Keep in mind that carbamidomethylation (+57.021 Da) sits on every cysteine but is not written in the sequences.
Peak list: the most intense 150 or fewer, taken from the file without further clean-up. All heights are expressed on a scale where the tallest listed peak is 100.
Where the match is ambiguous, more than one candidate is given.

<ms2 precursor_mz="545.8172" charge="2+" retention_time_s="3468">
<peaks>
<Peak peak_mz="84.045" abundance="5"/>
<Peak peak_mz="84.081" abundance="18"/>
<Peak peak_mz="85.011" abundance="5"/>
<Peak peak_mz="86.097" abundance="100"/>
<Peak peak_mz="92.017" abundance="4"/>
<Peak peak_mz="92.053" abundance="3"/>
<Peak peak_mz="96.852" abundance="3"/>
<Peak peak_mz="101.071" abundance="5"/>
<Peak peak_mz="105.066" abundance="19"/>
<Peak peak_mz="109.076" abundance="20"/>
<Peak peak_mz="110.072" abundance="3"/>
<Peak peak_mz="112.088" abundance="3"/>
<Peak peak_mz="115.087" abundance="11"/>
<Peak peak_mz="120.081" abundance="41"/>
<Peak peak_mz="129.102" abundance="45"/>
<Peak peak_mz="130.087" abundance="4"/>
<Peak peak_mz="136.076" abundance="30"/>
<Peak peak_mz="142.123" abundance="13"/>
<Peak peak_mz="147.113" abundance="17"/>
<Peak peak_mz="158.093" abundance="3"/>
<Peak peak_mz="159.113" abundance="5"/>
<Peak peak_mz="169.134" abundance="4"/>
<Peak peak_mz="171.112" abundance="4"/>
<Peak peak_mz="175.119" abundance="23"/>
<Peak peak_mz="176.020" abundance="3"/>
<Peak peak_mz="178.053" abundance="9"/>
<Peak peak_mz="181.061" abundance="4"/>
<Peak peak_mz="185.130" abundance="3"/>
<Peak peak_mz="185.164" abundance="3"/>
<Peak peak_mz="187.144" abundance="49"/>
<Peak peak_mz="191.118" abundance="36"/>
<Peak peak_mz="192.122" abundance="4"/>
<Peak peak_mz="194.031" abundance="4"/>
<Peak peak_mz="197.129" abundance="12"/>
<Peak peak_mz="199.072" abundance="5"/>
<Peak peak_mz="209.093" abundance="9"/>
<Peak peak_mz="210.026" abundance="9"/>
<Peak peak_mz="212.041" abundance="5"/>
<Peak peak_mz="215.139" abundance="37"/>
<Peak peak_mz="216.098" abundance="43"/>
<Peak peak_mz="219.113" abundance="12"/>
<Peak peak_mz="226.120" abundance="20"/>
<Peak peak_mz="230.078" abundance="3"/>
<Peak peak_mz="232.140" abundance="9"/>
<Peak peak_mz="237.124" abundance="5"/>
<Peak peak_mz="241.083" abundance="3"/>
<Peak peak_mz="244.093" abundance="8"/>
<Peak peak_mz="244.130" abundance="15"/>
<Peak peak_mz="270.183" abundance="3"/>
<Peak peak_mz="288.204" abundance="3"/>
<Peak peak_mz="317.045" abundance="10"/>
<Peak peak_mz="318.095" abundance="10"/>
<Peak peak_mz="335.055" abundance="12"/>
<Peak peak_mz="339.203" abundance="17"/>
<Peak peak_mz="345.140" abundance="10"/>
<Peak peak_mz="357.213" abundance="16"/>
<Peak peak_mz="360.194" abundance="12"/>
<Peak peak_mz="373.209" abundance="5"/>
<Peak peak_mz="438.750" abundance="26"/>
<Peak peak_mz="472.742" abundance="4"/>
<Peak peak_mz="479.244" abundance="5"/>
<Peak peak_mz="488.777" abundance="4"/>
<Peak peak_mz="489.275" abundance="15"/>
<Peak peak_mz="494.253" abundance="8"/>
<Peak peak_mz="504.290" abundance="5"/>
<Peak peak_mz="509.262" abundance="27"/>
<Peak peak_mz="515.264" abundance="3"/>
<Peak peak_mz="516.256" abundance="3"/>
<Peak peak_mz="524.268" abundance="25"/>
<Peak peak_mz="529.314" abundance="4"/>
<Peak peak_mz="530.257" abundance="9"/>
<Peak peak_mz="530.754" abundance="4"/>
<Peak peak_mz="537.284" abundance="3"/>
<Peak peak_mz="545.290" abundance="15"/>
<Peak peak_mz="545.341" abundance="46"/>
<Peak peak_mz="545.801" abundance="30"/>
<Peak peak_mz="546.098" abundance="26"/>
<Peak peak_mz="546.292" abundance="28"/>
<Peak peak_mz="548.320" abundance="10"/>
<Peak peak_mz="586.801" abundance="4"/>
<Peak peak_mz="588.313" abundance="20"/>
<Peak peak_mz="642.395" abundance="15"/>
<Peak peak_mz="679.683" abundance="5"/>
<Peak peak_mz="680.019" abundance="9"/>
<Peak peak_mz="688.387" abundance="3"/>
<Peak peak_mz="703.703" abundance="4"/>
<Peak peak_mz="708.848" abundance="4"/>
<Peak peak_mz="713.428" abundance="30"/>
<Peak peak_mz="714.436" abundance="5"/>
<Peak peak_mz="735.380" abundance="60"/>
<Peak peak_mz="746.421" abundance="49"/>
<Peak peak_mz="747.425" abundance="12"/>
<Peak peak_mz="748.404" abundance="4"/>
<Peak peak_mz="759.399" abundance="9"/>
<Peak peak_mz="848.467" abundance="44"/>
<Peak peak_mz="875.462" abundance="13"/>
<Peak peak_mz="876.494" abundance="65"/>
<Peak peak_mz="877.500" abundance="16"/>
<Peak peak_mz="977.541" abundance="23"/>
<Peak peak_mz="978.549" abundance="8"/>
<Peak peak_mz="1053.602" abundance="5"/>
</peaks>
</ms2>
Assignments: 147.113 (y1 +K), 373.209 (y3 +PE), 529.314 (y4 +R), 642.395 (y5 +L), 713.428 (y6 +A), 876.494 (y7 +Y), 438.750 (y7²⁺), 977.541 (y8 +T), 489.275 (y8²⁺), 215.139 (b2 +IT), 129.102 (y1-H2O), 130.087 (y1-NH3), 197.129 (b2-H2O), 360.194 (b3-H2O), 187.144 (a2), 504.290 (int(YALR)), 84.045 (E-H2O immonium), 84.081 (K-NH3 immonium), 86.097 (L/I immonium), 112.088 (R-NH3 immonium), 136.076 (Y immonium), 714.436 (y6 isotope), 877.500 (y7 isotope), 978.549 (y8 isotope)
Peptide: ITYALRPEK, probability 0.99
Theoretical neutral mass: 1089.6182 Da
Precursor error: +1.5 ppm
Order taken from the database: P7-E8
Probable second peptide in the scan: DKLFVQEGR, charge 2, m/z 546.30; its peaks: 175.119 (y1), 232.140 (y2), 244.130 (b2), 357.213 (b3), 588.313 (y5), 735.380 (y6), 848.467 (y7)

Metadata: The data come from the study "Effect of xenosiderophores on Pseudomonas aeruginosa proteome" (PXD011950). Material from Pseudomonas aeruginosa PAO1 was analysed. Experimental condition: strain: PAO1; material: cell lysate; medium: iron-starvation medium. The peptides come from proteins digested with trypsin. Data acquired on Q Exactive.